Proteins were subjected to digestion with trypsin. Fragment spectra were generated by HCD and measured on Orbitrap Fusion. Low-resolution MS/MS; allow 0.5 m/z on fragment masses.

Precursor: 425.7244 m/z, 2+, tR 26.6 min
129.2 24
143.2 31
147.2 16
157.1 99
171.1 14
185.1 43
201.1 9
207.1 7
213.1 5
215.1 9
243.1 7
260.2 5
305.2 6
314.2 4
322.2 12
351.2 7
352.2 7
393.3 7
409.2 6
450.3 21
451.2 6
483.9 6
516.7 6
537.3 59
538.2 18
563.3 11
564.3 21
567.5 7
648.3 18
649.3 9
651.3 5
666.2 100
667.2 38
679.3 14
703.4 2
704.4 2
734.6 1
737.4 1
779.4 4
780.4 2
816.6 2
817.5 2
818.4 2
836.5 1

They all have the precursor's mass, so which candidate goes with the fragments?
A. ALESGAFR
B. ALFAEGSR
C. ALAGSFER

Answer: A

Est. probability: 0.99
Annotation: a2 or y1-H2O = 157.1, b2 = 185.1, y5-H2O(2+) = 260.2, y2-NH3 = 305.2, b3 = 314.2, y2 = 322.2, y3 = 393.3, y4 = 450.3, y4 13C = 451.2, y5 = 537.3, y5 13C = 538.2, y6-H2O = 648.3, y6 = 666.2, y6 13C = 667.2, y7 = 779.4, y7 13C = 780.4